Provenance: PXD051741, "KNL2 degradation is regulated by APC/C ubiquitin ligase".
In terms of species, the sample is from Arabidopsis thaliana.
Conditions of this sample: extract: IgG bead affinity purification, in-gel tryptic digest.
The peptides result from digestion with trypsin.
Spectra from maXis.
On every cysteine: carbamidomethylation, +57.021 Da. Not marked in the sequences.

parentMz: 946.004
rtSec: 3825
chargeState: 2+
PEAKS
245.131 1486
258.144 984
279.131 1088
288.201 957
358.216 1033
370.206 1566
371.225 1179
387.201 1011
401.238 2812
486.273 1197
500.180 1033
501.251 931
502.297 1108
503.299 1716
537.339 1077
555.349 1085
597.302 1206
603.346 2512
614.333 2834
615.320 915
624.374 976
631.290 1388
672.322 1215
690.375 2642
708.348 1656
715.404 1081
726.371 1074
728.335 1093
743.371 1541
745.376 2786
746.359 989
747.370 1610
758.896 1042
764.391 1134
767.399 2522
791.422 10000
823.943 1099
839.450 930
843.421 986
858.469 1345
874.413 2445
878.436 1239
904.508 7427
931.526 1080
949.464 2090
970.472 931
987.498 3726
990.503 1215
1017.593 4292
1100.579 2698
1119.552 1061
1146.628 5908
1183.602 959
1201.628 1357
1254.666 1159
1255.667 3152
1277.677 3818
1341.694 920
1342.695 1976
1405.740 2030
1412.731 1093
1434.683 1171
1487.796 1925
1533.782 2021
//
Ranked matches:
#1 MILQQMELITSTDVIR: firm
Molecular formula: C81H143N21O26S2 | Calculated monoisotopic mass: 1889.9955 Da | Explained intensity: 59% | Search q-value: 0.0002 | Neutral mass: 1889.993 Da | Residues whose order the peaks leave open: M1-I2, D13-V14, I15-R16
Matched peaks:
| m/z | ion |
|---|---|
| 245.131 | b2 |
| 288.201 | y2 |
| 358.216 | b3 |
| 370.206 | LQQ internal |
| 486.273 | b4 |
| 501.251 | LQQM internal |
| 502.297 | y4 |
| 597.302 | b5-NH3 |
| 603.346 | y5 |
| 614.333 | b5 |
| 690.375 | y6 |
| 745.376 | b6 |
| 758.896 | y13-NH3^2+ |
| 767.399 | y13^2+ |
| 791.422 | y7 |
| 823.943 | y14^2+ |
| 874.413 | b7 |
| 904.508 | y8 |
| 970.472 | b8-NH3 |
| 987.498 | b8 |
| 1017.593 | y9 |
| 1100.579 | b9 |
| 1146.628 | y10 |
| 1201.628 | b10 |
| 1277.677 | y11 |
| 1405.740 | y12 |
| 1533.782 | y13 |